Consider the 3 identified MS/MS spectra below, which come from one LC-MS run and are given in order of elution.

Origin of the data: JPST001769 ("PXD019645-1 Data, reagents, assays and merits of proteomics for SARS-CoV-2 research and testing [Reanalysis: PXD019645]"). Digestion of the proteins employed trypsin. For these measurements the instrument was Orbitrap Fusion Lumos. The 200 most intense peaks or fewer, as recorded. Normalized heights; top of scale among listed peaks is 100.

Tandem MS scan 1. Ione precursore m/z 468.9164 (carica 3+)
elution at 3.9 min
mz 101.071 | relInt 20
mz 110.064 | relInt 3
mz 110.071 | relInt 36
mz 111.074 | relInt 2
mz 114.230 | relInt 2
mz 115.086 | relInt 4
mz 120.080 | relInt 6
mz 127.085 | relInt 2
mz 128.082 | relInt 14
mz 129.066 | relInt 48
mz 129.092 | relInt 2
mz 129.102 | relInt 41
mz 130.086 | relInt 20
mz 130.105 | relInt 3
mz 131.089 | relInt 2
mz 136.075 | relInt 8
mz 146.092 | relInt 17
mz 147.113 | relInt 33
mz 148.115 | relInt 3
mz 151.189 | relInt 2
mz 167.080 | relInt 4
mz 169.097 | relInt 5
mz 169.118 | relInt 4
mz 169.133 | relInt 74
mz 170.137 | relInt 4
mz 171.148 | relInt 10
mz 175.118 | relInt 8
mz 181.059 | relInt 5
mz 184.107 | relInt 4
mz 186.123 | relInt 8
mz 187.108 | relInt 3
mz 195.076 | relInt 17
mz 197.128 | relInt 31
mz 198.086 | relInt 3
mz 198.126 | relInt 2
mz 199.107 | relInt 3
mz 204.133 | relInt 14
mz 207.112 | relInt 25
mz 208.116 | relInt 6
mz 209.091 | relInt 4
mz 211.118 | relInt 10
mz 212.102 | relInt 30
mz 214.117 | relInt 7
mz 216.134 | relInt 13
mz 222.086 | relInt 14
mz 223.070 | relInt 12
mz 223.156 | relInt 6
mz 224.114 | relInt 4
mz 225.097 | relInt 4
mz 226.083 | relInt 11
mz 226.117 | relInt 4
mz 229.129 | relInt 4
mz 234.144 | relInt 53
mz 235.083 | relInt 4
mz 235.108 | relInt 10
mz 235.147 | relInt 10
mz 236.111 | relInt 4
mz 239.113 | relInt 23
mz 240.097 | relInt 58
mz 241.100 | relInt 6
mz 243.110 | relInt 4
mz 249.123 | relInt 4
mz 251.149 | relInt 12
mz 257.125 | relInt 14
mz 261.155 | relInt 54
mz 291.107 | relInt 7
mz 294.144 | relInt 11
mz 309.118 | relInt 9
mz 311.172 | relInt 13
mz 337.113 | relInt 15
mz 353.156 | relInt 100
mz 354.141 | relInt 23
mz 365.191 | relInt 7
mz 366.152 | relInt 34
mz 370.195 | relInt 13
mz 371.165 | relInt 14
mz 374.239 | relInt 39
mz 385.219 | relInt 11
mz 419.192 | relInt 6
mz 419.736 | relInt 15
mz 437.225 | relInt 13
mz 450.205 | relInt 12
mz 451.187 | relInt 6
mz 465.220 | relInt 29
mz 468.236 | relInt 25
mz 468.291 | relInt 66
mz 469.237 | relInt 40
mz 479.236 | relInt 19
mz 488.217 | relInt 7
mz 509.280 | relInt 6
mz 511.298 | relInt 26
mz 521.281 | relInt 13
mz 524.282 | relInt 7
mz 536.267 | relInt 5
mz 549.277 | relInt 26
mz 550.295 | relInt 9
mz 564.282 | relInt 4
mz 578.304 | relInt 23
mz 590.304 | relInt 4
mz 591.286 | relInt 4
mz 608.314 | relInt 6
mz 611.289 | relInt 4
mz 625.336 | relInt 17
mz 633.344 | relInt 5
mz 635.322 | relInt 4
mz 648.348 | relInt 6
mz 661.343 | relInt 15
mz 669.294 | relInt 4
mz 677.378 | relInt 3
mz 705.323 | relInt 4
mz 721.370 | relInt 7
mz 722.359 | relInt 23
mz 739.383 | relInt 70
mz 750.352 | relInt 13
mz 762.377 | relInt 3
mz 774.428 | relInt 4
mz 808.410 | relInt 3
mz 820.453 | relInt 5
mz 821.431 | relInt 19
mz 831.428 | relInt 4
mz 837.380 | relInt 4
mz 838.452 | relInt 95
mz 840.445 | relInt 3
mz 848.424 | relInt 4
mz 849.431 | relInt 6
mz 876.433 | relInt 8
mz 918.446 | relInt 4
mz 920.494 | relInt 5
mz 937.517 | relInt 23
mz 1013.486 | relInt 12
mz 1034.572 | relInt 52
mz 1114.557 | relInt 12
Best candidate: QQNPVVNNHIGGK, probability 99%
PTMs: none
Mass error: +0.3 ppm
Bond coverage: 11 of 12
Peaks accounted for: 147.113 -> y1; 204.133 -> y2; 261.155 -> y3; 374.239 -> y4; 511.298 -> y5; 625.336 -> y6; 739.383 -> y7; 370.195 -> y7++; 838.452 -> y8; 937.517 -> y9; 1034.572 -> y10; 257.125 -> b2; 371.165 -> b3; 129.102 -> y1-H2O; 130.086 -> y1-NH3; 186.123 -> y2-H2O; 187.108 -> y2-NH3; 608.314 -> y6-NH3; 722.359 -> y7-NH3; 821.431 -> y8-NH3; 920.494 -> y9-NH3; 509.280 -> y10-NH3++; 239.113 -> b2-H2O; 240.097 -> b2-NH3; 353.156 -> b3-H2O; 354.141 -> b3-NH3; 450.205 -> b4-H2O; 549.277 -> b5-H2O; 648.348 -> b6-H2O; 876.433 -> b8-H2O; 1013.486 -> b9-H2O; 564.282 -> b10-NH3++; 101.071 -> a1; 229.129 -> a2; 169.133 -> int PV-CO; 184.107 -> int NP-CO; 197.128 -> int PV; 212.102 -> int NP; 214.117 -> int VN; 223.156 -> int HI-CO; 243.110 -> int QN; 251.149 -> int HI; 311.172 -> int NPV; 365.191 -> int NHI; 366.152 -> int NNH; 465.220 -> int VNNH; 479.236 -> int NNHI; 524.282 -> int PVVNN; 661.343 -> int PVVNNH; 110.071 -> immonium H; 111.074 -> immonium H isotope; 130.105 -> y1-H2O isotope; 131.089 -> y1-NH3 isotope; 148.115 -> y1 isotope; 170.137 -> int PV-CO isotope; 241.100 -> b2-NH3 isotope

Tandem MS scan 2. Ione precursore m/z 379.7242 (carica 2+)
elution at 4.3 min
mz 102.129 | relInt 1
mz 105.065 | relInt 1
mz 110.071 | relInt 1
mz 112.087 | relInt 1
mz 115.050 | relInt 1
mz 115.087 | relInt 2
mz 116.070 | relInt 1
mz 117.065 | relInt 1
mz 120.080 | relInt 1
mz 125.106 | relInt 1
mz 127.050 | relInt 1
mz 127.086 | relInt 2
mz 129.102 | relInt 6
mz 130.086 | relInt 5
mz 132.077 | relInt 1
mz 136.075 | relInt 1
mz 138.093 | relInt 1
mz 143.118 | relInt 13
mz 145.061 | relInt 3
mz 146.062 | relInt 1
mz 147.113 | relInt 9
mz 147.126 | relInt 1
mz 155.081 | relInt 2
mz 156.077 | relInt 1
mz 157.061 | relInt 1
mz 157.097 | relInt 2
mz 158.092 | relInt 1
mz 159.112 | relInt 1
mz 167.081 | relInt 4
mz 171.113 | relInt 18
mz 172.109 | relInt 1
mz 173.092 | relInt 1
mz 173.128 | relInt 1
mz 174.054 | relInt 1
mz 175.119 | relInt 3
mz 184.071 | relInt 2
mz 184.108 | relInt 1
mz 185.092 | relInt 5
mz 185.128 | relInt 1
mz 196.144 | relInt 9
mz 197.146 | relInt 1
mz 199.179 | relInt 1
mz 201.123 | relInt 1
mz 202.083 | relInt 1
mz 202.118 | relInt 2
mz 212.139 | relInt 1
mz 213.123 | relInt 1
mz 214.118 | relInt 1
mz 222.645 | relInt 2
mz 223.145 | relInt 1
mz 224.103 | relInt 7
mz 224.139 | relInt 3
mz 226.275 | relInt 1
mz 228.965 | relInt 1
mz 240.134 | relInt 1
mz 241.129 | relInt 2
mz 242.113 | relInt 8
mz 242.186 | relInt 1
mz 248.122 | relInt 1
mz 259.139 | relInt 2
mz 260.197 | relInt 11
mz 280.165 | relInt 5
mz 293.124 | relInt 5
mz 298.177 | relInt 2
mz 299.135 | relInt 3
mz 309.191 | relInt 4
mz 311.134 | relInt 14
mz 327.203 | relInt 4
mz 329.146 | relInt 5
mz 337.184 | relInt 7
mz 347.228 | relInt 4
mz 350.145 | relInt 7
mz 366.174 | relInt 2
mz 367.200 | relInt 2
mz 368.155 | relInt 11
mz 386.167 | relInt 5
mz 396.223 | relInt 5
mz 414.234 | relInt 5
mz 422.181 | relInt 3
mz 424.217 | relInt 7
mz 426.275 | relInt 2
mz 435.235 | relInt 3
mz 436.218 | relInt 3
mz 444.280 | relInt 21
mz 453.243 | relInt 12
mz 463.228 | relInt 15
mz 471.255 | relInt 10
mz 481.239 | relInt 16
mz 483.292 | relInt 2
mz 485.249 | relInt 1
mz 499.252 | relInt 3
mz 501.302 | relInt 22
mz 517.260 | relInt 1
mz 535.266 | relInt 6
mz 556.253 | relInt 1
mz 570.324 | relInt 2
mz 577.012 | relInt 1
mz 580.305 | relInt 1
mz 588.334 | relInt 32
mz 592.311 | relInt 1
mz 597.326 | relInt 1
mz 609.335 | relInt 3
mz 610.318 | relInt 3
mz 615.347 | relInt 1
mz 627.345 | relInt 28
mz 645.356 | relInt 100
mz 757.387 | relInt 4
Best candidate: LGSGPSIK, probability 99%
PTMs: none
Mass error: +0.6 ppm
Bond coverage: 7 of 7
Peaks accounted for: 147.113 -> y1; 260.197 -> y2; 347.228 -> y3; 444.280 -> y4; 222.645 -> y4++; 501.302 -> y5; 588.334 -> y6; 645.356 -> y7; 171.113 -> b2; 499.252 -> b6; 129.102 -> y1-H2O; 130.086 -> y1-NH3; 242.186 -> y2-H2O; 426.275 -> y4-H2O; 483.292 -> y5-H2O; 570.324 -> y6-H2O; 627.345 -> y7-H2O; 240.134 -> b3-H2O; 481.239 -> b6-H2O; 143.118 -> a2; 471.255 -> a6; 117.065 -> int GS-CO; 127.050 -> int GS-H2O; 127.086 -> int GP-CO; 145.061 -> int GS; 155.081 -> int GP; 157.097 -> int PS-CO; 167.081 -> int PS-H2O; 173.128 -> int SI-CO; 184.071 -> int GSG-H2O; 185.092 -> int PS; 201.123 -> int SI; 202.083 -> int GSG; 224.103 -> int SGP-H2O; 242.113 -> int SGP; 280.165 -> int PSI-H2O; 298.177 -> int PSI; 299.135 -> int GSGP; 329.146 -> int SGPS; 146.062 -> int GS isotope; 223.145 -> y4++ isotope

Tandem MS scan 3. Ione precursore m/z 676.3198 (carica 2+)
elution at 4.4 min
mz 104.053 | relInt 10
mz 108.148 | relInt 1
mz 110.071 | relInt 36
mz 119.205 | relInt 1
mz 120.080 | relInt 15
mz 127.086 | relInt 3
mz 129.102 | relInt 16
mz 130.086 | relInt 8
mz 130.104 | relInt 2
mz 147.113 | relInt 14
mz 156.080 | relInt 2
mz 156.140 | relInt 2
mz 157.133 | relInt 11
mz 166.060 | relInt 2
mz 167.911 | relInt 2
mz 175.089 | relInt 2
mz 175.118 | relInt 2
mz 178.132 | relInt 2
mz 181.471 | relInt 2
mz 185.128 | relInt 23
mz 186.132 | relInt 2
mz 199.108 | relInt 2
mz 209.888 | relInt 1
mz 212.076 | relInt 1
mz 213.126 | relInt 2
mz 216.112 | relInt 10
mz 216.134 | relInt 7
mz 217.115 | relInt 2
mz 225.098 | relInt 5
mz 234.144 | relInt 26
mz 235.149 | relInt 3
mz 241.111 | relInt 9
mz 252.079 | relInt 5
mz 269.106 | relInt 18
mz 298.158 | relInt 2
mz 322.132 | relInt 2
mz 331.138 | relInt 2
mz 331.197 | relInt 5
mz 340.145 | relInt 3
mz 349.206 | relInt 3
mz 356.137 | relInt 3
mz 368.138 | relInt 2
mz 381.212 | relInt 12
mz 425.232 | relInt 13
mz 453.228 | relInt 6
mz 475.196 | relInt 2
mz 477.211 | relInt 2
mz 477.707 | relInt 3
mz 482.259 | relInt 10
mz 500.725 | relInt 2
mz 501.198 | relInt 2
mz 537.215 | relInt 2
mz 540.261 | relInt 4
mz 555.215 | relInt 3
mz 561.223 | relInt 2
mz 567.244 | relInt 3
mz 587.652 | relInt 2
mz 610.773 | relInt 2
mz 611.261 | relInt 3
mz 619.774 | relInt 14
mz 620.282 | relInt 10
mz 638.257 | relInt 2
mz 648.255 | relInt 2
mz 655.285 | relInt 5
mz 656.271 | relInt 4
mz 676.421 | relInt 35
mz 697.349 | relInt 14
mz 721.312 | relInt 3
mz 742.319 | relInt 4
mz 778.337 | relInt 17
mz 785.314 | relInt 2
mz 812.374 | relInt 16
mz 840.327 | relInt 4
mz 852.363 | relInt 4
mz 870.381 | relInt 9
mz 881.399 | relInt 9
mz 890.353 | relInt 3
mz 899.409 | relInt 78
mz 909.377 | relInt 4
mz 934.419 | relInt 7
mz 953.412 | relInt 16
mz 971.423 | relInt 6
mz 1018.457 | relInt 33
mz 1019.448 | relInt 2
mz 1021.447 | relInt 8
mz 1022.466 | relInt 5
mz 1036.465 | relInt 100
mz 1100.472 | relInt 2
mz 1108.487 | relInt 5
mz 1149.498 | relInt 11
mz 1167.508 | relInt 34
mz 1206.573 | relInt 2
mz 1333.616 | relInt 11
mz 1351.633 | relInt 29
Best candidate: IAMHSDSQTFSK, probability 99%
PTMs: none
Mass error: +0.9 ppm
Bond coverage: 11 of 11
Peaks accounted for: 147.113 -> y1; 234.144 -> y2; 381.212 -> y3; 482.259 -> y4; 697.349 -> y6; 812.374 -> y7; 899.409 -> y8; 1036.465 -> y9; 1167.508 -> y10; 619.774 -> y11++; 185.128 -> b2; 453.228 -> b4; 540.261 -> b5; 655.285 -> b6; 742.319 -> b7; 870.381 -> b8; 971.423 -> b9; 129.102 -> y1-H2O; 130.086 -> y1-NH3; 216.134 -> y2-H2O; 881.399 -> y8-H2O; 1018.457 -> y9-H2O; 1019.448 -> y9-NH3; 1149.498 -> y10-H2O; 610.773 -> y11-H2O++; 611.261 -> y11-NH3++; 298.158 -> b3-H2O; 852.363 -> b8-H2O; 953.412 -> b9-H2O; 477.211 -> b9-H2O++; 477.707 -> b9-NH3++; 1100.472 -> b10-H2O; 157.133 -> a2; 425.232 -> a4; 1351.633 -> precursor; 225.098 -> int HS; 241.111 -> int MH-CO; 269.106 -> int MH; 340.145 -> int AMH; 356.137 -> int MHS; 104.053 -> immonium M; 110.071 -> immonium H; 120.080 -> immonium F; 130.104 -> y1-H2O isotope; 186.132 -> b2 isotope; 235.149 -> y2 isotope